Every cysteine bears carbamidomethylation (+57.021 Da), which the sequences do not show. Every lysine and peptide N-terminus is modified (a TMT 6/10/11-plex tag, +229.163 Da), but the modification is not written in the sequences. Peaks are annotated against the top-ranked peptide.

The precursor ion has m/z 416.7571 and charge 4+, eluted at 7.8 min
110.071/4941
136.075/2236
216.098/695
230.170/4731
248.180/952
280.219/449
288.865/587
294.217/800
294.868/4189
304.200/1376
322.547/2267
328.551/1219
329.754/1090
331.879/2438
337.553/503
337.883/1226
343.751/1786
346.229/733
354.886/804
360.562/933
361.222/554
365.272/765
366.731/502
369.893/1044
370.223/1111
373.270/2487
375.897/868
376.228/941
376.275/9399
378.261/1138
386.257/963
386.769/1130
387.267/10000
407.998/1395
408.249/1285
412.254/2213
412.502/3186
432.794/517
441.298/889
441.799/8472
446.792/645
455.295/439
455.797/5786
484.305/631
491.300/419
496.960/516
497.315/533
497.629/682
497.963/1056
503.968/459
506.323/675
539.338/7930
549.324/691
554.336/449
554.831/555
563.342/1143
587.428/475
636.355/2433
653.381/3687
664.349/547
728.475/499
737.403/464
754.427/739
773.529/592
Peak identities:
376.275 → y1
539.338 → y2
653.381 → y3
754.427 → y4
587.428 → b1
294.217 → b1(2+)
343.751 → b2(2+)
773.529 → b3
387.267 → b3(2+)
455.797 → b4(2+)
304.200 → b4(3+)
506.323 → b5(2+)
337.883 → b5(3+)
563.342 → b6(2+)
375.897 → b6(3+)
636.355 → y3-NH3
737.403 → y4-NH3
378.261 → b3-H2O(2+)
446.792 → b4-H2O(2+)
497.315 → b5-H2O(2+)
554.336 → b6-H2O(2+)
554.831 → b6-NH3(2+)
412.254 → precursor-H2O(4+)
412.502 → precursor-NH3(4+)
216.098 → int. TN
110.071 → H immonium
136.075 → Y immonium
230.170 → whole tag
376.228 → b6(3+)+i
Sequence: KVSHTNYK, 99%
Mods: only the fixed ones
Molecular formula: C67[13C]12H129N16[15N]3O19
Bond coverage: 7 of 7
Taxon: Chaetomium thermophilum
Measured neutral mass: 1662.999 Da
Stretches of unproven order: none

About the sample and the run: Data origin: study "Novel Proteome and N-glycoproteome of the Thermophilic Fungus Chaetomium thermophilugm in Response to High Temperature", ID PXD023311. Organism: Thermochaetoides thermophila. Cleaved with trypsin. Instrument: Q Exactive Plus; fragmentation: HCD.